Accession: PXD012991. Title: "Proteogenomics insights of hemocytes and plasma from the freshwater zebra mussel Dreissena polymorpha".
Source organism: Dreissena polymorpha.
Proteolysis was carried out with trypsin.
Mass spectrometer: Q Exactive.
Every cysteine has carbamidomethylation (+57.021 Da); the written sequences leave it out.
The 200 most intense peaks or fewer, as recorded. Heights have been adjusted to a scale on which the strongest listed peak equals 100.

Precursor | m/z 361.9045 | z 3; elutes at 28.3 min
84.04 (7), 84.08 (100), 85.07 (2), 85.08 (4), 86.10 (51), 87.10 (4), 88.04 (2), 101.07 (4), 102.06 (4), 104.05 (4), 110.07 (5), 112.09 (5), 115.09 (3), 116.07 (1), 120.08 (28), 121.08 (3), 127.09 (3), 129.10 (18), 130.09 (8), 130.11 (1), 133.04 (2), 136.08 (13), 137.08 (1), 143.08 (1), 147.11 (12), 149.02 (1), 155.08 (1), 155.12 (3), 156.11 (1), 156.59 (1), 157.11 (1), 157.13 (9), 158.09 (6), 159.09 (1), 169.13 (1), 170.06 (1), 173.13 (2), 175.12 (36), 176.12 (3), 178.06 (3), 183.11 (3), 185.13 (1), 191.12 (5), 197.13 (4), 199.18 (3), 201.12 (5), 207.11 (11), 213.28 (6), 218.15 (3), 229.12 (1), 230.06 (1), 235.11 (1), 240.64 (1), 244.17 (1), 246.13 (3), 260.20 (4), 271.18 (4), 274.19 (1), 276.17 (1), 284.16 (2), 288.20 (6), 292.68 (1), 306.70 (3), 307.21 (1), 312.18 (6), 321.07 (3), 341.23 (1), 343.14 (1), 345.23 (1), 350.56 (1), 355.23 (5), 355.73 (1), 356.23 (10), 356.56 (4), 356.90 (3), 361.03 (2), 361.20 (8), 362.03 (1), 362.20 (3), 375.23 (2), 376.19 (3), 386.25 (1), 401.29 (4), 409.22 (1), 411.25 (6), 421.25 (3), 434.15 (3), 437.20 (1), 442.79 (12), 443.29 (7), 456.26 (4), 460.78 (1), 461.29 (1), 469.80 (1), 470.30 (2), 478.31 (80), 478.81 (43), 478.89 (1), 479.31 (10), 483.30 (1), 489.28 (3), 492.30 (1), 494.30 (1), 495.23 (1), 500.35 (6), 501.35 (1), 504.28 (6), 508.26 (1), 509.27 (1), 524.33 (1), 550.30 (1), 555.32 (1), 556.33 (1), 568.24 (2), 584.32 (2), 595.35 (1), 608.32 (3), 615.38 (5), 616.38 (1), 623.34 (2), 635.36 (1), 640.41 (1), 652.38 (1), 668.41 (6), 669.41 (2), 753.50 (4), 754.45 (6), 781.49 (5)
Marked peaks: 84.08 imm(K-NH3), 85.08 imm(K-NH3) M+1, 86.10 imm(L/I), 87.10 imm(L/I) M+1, 88.04 imm(D), 112.09 imm(R-NH3), 157.11 y1-H2O, 158.09 y1-NH3, 175.12 y1, 176.12 y1 M+1, 183.11 b2-NH3, 271.18 y2-NH3, 284.16 b5-NH3^2, 288.20 y2, 292.68 b5^2, 341.23 internal-AIR, 356.23 precursor-NH3^3, 356.56 precursor-NH3^3 M+1, 356.90 precursor-NH3^3 M+2, 386.25 y6^2, 401.29 y3, 442.79 y7^2, 443.29 y7^2 M+1, 456.26 internal-AIRD, 469.80 y8-NH3^2, 478.31 y8^2, 478.81 y8^2 M+1, 479.31 y8^2 M+2, 500.35 y4, 501.35 y4 M+1, 615.38 y5, 616.38 y5 M+1, 754.45 y6-NH3
First choice: KAIRDVILR
Estimated probability: 0.99
Other possibilities: none found
Modifications: none
Calculated monoisotopic mass: 1082.6924 Da
Cleavages seen: 8 of 8
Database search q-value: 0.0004
Protein's organism: Dreissena polymorpha
Order taken from the database: none